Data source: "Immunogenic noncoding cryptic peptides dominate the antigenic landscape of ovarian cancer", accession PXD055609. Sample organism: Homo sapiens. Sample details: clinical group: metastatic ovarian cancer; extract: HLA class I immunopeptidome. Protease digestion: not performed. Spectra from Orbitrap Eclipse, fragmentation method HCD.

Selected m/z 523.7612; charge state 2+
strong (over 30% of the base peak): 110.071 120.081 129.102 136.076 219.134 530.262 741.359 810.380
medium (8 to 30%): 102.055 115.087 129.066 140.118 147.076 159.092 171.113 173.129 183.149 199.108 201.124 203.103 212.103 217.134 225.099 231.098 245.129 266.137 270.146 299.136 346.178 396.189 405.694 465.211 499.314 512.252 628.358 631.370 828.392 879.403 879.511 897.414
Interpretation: TPFPSPNSSL
P(correct): 99%
Competing matches: none
PTMs: none; Precursor mass error: -0.2 ppm; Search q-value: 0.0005; Protein: Folliculin-interacting protein 1 (FNIP1, Q8TF40); Protein's organism: Homo sapiens; Observed mass: 1045.508 Da; Stretches of unproven order: T1-P2, P4-S5, P6-N7, S9-L10
Assignments: Imm-F 120.081; a2 171.113; b2 199.108; y2-H2O 201.124; y2 219.134; int(SPN) 299.136; b3 346.178; int(PSPN) 396.189; b5-H2O 512.252; b5 530.262; b7 741.359; b8-H2O 810.380; b8 828.392; b9-H2O 897.414